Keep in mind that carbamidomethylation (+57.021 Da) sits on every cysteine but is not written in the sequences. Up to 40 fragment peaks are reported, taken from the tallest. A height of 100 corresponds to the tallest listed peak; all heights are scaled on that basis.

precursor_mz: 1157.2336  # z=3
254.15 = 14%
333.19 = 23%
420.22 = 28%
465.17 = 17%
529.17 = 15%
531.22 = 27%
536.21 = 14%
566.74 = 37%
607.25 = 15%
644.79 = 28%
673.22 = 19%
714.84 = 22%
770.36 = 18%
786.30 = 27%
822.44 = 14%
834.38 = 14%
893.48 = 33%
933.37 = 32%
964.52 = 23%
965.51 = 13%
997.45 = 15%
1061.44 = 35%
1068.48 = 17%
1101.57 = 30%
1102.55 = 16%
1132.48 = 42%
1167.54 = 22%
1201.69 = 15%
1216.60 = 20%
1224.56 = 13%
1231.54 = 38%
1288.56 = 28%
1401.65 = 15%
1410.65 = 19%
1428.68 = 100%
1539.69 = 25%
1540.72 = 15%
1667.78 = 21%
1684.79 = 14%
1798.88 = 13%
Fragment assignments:
333.19	y2
420.22	y3
465.17	b4-CH4SO
529.17	b4
531.22	b9^2
536.21	internal PDDHA
566.74	b10^2
607.25	internal PDDHAA
644.79	b12^2
673.22	b6
714.84	y13^2
770.36	y14-NH3^2
786.30	b7
822.44	y7
834.38	y15-NH3^2
893.48	y8
933.37	b8
964.52	y9
997.45	b9-CH4SO
1061.44	b9
1068.48	b10-CH4SO
1101.57	y10
1132.48	b10
1167.54	b11-CH4SO
1216.60	y11
1224.56	b12-CH4SO
1231.54	b11
1288.56	b12
1401.65	b13
1410.65	y13-H2O
1428.68	y13
1539.69	y14-NH3
1667.78	y15-NH3
1684.79	y15
Rank 1: M(+15.99)EHDGSLFQAVGIGTLLQQPDDHAATTSLSWK
Confidence: near certain, 99%
Alternative assignments: -
Molecular formula: C151H233N41O51S
Error: +4.9 ppm
Bonds covered: 18 of 31

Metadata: Species: Homo sapiens. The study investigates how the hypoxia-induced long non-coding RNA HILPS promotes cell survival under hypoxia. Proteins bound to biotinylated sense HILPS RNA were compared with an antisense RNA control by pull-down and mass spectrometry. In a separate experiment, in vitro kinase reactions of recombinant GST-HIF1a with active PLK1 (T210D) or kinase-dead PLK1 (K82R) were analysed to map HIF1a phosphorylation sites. Experimental condition: material: in vitro kinase reaction (recombinant GST-HIF1a); treatment: kinase: PLK1 T210D (active). Proteolysis: trypsin. Peptides were fragmented with HCD and the spectra were recorded on Q Exactive.